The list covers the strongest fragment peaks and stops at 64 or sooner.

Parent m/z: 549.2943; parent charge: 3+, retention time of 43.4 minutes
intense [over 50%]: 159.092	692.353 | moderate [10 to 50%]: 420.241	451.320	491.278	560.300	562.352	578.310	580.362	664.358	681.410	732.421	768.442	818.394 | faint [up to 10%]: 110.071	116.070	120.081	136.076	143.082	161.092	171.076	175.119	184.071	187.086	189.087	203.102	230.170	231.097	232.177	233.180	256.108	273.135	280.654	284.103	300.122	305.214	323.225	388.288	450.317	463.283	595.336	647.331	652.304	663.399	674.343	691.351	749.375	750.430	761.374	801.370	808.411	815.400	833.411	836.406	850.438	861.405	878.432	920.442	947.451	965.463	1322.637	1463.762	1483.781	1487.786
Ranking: {"[TMTpro]-DASNWSTEK[TMTpro]": "very strong"}
Mods: a TMTpro tag on the N-terminus and a TMTpro tag on K9; Mass error: +0.4 ppm; Share of listed intensity explained: 78%; Neutral mass: 1644.861 Da
Assignments:
159.092  W immonium
161.092  internal ST-CO
171.076  internal ST-H2O
189.087  internal ST
203.102  internal TE-CO
231.097  internal TE
305.214  cleaved tag
420.241  b1+
451.320  y1+
463.283  a2+
491.278  b2+
560.300  b3-H2O+
562.352  y2-H2O+
578.310  b3+
580.362  y2+
663.399  y3-H2O+
664.358  a4+
674.343  b4-H2O+
681.410  y3+
692.353  b4+
750.430  y4-H2O+
768.442  y4+
850.438  a5+
861.405  b5-NH3+
878.432  b5+
947.451  b6-H2O+
965.463  b6+

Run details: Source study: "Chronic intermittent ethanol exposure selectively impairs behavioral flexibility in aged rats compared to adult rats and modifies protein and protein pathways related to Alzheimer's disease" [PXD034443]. The sample originates from Rattus norvegicus. The sample was digested using trypsin. Mass spectrometer: Q Exactive HF.